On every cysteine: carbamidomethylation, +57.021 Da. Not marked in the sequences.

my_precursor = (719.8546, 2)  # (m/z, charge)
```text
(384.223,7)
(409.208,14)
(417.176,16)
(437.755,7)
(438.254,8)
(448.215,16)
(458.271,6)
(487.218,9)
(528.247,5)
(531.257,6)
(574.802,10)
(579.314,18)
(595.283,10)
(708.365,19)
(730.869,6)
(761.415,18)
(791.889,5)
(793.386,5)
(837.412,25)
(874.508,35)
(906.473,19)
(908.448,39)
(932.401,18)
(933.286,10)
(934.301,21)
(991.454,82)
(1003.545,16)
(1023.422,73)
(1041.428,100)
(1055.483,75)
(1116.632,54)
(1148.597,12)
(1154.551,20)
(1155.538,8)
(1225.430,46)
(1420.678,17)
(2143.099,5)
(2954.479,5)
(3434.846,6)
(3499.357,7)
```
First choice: GNLVM[Oxidation]AEIFGESR [0.99]
Modifications: oxidation on M5 | Formula: C61H99N17O21S | Calculated monoisotopic mass: 1437.6922 Da | Mass error: +1.7 ppm | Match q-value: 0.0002 | Species: Flavobacterium johnsoniae
Peak labels:
```text
(384.223,7) [b(4)]
(409.208,14) [unassigned]
(417.176,16) [unassigned]
(437.755,7) [unassigned]
(438.254,8) [unassigned]
(448.215,16) [y(4)]
(458.271,6) [unassigned]
(487.218,9) [unassigned]
(528.247,5) [y(9)(2+)]
(531.257,6) [b(5)]
(574.802,10) [unassigned]
(579.314,18) [unassigned]
(595.283,10) [y(5)]
(708.365,19) [y(6)]
(730.869,6) [unassigned]
(761.415,18) [unassigned]
(791.889,5) [unassigned]
(793.386,5) [unassigned]
(837.412,25) [y(7)]
(874.508,35) [unassigned]
(906.473,19) [unassigned]
(908.448,39) [y(8)]
(932.401,18) [unassigned]
(933.286,10) [unassigned]
(934.301,21) [unassigned]
(991.454,82) [unassigned]
(1003.545,16) [unassigned]
(1023.422,73) [unassigned]
(1041.428,100) [unassigned]
(1055.483,75) [y(9)]
(1116.632,54) [unassigned]
(1148.597,12) [unassigned]
(1154.551,20) [y(10)]
(1155.538,8) [unassigned]
(1225.430,46) [unassigned]
(1420.678,17) [unassigned]
(2143.099,5) [unassigned]
(2954.479,5) [unassigned]
(3434.846,6) [unassigned]
(3499.357,7) [unassigned]
```

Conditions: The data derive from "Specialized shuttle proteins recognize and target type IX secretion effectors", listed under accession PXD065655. The analysed material came from Flavobacterium johnsoniae. Recorded for this sample: strain: CJ1827 (streptomycin-resistant derivative of ATCC 17061); material: cell lysate; medium: Casitone Yeast Extract (CYE); extract: anti-GFP co-immunoprecipitation after DSSO cross-linking. The protease here was trypsin. The measurements were made on Q Exactive Plus. The peak lists were processed by MaxQuant, which moves fragments of known charge to their 1+ m/z.